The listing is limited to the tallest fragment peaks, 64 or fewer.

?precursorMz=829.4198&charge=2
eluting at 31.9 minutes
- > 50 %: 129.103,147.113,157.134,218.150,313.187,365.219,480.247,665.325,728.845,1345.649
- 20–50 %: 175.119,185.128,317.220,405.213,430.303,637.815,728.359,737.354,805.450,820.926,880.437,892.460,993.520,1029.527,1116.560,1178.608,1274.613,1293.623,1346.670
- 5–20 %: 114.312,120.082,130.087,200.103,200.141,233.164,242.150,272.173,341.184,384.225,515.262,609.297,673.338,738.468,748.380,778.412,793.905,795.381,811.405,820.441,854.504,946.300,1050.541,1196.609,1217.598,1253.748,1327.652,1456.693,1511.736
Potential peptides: {"ALQAGTSHNLGQN[Deamidated]FAK": 0.99}
PTMs: deamidation on N13; Share of listed intensity explained: 82%; Source protein: Proline--tRNA ligase (proS, Q1CXV1); Neutral mass: 1656.825 Da; Order not fixed by the main ion series: none
Explained peaks: 147.113 (y1+), 218.150 (y2+), 365.219 (y3+), 480.247 (y4+), 665.325 (y6+), 778.412 (y7+), 892.460 (y8+), 1029.527 (y9+), 515.262 (y9++), 1116.560 (y10+), 1217.598 (y11+), 609.297 (y11++), 1274.613 (y12+), 637.815 (y12++), 1345.649 (y13+), 673.338 (y13++), 737.354 (y14++), 793.905 (y15++), 185.128 (b2+), 313.187 (b3+), 384.225 (b4+), 880.437 (b9+), 993.520 (b10+), 1050.541 (b11+), 1178.608 (b12+), 1293.623 (b13+), 1511.736 (b15+), 129.103 (y1-H2O+), 130.087 (y1-NH3+), 200.141 (y2-H2O+), 1327.652 (y13-H2O+), 1456.693 (y14-NH3+), 728.359 (y14-H2O++), 728.845 (y14-NH3++), 748.380 (b8-H2O+), 157.134 (a2+), 200.103 (internal QA), 242.150 (internal LQ), 120.082 (imm(F))

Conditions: The biological source of the sample is Myxococcus xanthus DK 1622. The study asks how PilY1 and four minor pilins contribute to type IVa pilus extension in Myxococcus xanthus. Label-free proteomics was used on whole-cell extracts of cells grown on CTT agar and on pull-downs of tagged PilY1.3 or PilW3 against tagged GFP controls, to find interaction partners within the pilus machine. Recorded for this sample: strain: DK1622 derivative. Proteins were digested with trypsin. Data acquired on Q Exactive.